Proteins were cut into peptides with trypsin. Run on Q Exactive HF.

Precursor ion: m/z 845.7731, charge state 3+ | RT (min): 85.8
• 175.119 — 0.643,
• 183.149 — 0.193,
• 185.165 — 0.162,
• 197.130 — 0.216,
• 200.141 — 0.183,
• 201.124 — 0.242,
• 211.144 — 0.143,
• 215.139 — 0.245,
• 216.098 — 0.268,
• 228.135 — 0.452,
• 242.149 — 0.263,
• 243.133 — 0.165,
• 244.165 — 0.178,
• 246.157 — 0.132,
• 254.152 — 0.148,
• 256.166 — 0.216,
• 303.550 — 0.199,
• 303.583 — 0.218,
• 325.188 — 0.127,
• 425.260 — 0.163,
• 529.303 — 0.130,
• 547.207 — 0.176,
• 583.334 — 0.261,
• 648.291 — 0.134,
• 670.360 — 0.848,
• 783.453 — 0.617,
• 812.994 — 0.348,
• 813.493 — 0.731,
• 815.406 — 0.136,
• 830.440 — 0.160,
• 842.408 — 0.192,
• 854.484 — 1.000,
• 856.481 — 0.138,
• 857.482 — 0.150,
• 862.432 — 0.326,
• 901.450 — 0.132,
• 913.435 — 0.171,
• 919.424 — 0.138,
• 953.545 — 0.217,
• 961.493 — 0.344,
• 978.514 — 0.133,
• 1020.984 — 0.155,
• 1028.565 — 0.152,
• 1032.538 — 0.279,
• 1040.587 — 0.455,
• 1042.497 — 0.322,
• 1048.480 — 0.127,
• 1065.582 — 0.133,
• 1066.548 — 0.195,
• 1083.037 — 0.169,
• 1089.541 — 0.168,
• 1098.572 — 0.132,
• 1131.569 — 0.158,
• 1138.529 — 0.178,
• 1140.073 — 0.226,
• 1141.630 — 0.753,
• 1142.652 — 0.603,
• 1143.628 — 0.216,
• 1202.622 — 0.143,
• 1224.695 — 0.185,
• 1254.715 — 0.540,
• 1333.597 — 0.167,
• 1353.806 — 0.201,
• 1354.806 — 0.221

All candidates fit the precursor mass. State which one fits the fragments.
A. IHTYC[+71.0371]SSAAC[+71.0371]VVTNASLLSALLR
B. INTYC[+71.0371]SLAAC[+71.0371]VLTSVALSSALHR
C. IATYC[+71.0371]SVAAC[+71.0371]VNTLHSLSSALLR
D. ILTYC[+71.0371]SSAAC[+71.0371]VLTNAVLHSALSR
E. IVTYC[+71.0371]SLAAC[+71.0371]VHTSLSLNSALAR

B, peptide INTYC[+71.0371]SLAAC[+71.0371]VLTSVALSSALHR. Count of matched b and y ions: 1 for A, 12 for B, 1 for C, 4 for D and 2 for E.

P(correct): 99%
Fragment annotation:
y(1)	175.119
a(2)	200.141
b(2)	228.135
LAA internal	256.166
y(3)	425.260
y(5)	583.334
b(5)-H2O	648.291
y(6)	670.360
y(7)	783.453
y(8)	854.484
b(8)-H2O	919.424
y(9)	953.545
y(10)	1040.587
y(11)	1141.630
y(22)-H2O 2+	1202.622
y(12)	1254.715
y(13)	1353.806
y(13) isotope	1354.806